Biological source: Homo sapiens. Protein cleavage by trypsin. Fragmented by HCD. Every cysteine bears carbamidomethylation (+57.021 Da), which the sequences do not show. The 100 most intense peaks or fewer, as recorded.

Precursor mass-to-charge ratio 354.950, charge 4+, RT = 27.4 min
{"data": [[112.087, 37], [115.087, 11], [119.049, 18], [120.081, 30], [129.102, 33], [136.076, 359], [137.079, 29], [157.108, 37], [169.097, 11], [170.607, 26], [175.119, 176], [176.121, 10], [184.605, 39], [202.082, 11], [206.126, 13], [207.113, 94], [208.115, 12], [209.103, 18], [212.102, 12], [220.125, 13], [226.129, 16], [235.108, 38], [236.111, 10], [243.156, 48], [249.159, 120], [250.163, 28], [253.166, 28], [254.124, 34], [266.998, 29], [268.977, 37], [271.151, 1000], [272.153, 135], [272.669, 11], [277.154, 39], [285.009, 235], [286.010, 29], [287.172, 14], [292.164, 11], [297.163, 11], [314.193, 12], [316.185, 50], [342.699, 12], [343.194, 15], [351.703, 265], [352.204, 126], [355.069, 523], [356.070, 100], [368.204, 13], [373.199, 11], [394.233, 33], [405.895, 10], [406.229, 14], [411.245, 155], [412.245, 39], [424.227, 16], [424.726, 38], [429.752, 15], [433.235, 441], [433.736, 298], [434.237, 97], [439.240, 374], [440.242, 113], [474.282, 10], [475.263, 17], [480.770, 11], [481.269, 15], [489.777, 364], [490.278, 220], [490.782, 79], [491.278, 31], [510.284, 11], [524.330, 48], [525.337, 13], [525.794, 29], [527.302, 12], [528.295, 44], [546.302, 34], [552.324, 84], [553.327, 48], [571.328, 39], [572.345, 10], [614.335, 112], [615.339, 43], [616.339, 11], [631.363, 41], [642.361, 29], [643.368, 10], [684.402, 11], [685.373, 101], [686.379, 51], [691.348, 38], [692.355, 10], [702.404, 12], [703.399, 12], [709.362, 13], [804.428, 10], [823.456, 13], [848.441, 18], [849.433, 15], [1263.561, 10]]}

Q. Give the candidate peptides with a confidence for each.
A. RNPALYASNVRR, 99%

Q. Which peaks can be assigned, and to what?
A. 112.087: immonium R-NH3 | 136.076: immonium Y | 137.079: immonium Y M+1 | 157.108: y(1)-H2O | 169.097: int PA | 175.119: y(1) | 176.121: y(1) M+1 | 184.605: b(3)^2 | 202.082: int SN | 207.113: int YA-CO | 208.115: int YA-CO M+1 | 212.102: int NP | 220.125: b(4)^2 | 235.108: int YA | 236.111: int YA M+1 | 243.156: a(2) | 249.159: int LY-CO | 250.163: int LY-CO M+1 | 254.124: b(2)-NH3 | 271.151: b(2) | 272.153: b(2) M+1 | 272.669: y(4)^2 | 277.154: int LY | 314.193: y(2)-NH3 | 316.185: y(5)^2 | 342.699: y(6)-H2O^2 | 343.194: y(6)-NH3^2 | 351.703: y(6)^2 | 352.204: y(6)^2 M+1 | 368.204: b(3) | 411.245: a(4) | 412.245: a(4) M+1 | 424.227: y(7)-H2O^2 | 424.726: y(7)-NH3^2 | 433.235: y(7)^2 | 433.736: y(7)^2 M+1 | 434.237: y(7)^2 M+2 | 439.240: b(4) | 440.242: b(4) M+1 | 480.770: y(8)-H2O^2 | 481.269: y(8)-NH3^2 | 489.777: y(8)^2 | 490.278: y(8)^2 M+1 | 490.782: y(8)^2 M+2 | 524.330: a(5) | 525.337: a(5) M+1 | 527.302: y(4)-NH3 | 552.324: b(5) | 553.327: b(5) M+1 | 614.335: y(5)-NH3 | 615.339: y(5)-NH3 M+1 | 616.339: y(5)-NH3 M+2 | 631.363: y(5) | 685.373: y(6)-NH3 | 686.379: y(6)-NH3 M+1 | 702.404: y(6) | 848.441: y(7)-NH3

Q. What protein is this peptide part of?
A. Lysophosphatidylcholine acyltransferase 1 (LPCAT1, Q8NF37), residues 285 to 296.

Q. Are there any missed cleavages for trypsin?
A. The count is 2, after R1 and R11.